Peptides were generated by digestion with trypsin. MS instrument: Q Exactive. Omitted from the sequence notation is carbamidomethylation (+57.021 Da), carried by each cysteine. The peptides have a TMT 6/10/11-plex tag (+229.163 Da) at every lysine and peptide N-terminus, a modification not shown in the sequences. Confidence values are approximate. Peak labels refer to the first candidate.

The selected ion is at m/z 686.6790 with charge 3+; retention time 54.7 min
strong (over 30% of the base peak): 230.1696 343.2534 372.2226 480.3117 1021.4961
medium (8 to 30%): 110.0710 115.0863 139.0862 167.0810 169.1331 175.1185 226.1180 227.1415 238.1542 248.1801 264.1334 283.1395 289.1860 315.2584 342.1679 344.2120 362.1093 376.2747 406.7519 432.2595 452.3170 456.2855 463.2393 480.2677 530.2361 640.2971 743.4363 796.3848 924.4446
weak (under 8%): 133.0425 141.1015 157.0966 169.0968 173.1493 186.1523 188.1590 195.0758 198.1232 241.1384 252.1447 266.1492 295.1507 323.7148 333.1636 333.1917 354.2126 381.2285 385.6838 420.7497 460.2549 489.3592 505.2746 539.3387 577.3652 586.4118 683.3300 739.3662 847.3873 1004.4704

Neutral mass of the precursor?
Applying (m/z − 1.00728) × 3 yields 2057.015 Da.

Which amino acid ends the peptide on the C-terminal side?
R, that is, arginine.

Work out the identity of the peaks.
175.12 is y1; 480.27 is y4; 640.30 is y5; 739.37 is y6; 796.38 is y7; 924.44 is y8; 1021.50 is y9; 343.25 is b1; 480.31 is b2; 577.37 is b3; 289.19 is b3(2+); 295.15 is y2-17; 463.24 is y4-17; 1004.47 is y9-17; 743.44 is b5-98; 372.22 is b5-98(2+); 420.75 is b6-98(2+); 315.26 is a1; 452.32 is a2; 141.10 is int. PA-28; 157.10 is int. GV; 169.10 is int. PA; 198.12 is int. PQ-28; 226.12 is int. PQ; 283.14 is int. PQG; 362.11 is int. PPS[Phospho]; 110.07 is imm(H); 133.04 is imm(C(cam)); 230.17 is cleaved tag

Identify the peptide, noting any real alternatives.
#1 LHPPS[Phospho]PVPQGVCPAHR - 99%

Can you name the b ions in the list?
b1, b2 and b3.

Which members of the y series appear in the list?
y1, y4, y5, y6, y7, y8 and y9.

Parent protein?
E3 ubiquitin-protein ligase TRIM11 (TRIM11, Q96F44), residues 81 to 96.

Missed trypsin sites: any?
No, none.